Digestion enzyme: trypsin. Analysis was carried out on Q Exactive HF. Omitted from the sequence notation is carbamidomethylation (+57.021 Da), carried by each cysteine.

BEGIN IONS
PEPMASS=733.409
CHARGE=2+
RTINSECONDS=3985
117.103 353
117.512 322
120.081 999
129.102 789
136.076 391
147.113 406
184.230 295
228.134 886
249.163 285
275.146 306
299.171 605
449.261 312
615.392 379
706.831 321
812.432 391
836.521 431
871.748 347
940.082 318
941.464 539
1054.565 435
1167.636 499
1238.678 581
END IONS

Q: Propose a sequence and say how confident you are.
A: VQALLEEFFGGKK 0.99

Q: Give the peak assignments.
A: 147.113 y1 | 812.432 y7 | 941.464 y8 | 1054.565 y9 | 1167.636 y10 | 1238.678 y11 | 228.134 b2 | 299.171 b3 | 129.102 y1-H2O | 120.081 immonium F

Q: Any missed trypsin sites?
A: Yes: after K12 (1 in all).

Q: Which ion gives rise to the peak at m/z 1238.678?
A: The peak at m/z 1238.678 is assigned to y11, which represents the last 11 residues (ALLEEFFGGKK), charge 1+.

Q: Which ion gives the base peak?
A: For m/z 120.081, the assignment is immonium F: the immonium ion of phenylalanine.

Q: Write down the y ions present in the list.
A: y1, y7, y8, y9, y10 and y11.